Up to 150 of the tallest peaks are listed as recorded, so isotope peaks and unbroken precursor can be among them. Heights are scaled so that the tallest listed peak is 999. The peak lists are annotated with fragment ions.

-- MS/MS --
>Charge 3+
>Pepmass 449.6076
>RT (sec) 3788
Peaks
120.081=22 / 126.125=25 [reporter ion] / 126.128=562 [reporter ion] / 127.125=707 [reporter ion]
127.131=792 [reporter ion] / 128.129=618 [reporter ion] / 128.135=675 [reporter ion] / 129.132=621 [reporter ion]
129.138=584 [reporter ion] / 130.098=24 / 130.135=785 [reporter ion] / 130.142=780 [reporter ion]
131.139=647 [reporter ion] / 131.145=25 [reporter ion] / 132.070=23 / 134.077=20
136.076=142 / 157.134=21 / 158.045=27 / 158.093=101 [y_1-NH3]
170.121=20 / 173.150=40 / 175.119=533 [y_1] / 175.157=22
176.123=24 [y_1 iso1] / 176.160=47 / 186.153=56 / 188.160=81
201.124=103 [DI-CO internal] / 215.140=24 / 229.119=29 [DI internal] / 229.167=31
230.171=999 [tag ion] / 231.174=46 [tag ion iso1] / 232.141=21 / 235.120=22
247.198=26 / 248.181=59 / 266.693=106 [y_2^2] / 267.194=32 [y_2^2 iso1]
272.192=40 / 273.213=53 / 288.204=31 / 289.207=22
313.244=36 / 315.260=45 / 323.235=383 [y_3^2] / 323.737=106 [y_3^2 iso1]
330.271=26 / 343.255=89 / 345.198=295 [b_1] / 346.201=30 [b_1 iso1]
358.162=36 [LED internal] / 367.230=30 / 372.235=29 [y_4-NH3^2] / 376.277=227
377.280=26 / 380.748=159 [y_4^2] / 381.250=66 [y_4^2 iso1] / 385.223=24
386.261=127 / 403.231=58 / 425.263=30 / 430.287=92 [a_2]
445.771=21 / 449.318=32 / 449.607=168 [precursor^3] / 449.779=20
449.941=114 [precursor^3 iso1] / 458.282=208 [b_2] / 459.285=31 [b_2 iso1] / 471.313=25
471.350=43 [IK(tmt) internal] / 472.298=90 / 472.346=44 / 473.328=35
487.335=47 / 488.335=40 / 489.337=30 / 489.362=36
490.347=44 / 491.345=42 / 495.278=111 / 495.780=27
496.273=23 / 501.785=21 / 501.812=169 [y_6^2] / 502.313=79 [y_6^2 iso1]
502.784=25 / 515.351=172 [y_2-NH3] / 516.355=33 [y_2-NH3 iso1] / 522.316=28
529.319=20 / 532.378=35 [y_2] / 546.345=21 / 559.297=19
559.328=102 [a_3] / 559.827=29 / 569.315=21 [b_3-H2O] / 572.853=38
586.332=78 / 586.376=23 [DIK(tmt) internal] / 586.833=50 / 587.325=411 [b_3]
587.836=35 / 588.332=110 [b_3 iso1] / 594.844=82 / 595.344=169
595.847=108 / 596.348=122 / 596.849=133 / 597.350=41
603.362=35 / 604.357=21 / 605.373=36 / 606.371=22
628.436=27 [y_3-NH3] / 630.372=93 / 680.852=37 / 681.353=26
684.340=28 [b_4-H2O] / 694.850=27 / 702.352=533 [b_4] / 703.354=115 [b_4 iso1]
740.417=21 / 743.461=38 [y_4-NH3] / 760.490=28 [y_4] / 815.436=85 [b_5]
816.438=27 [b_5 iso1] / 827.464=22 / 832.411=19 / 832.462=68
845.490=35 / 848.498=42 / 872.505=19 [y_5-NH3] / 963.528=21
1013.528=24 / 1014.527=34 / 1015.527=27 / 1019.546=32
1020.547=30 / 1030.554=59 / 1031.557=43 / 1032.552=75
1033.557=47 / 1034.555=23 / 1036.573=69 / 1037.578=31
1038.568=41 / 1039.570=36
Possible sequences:
  (tmt)-DLEDIK(tmt)R, probability 99%
Chemical formula: C53[13C]8H105N13[15N]2O18; Precursor mass error: +2.9 ppm; Bond coverage: 6 of 6; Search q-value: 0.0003; Protein match: Gap junction beta-6 protein (Gjb6, P70689); Position in protein: 117-123; Precursor neutral mass: 1345.801 Da

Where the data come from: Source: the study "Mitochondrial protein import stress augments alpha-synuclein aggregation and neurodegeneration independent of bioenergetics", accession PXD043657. Sample species: Mus musculus. For digestion, trypsin was used. Which instrument? Orbitrap Fusion Lumos.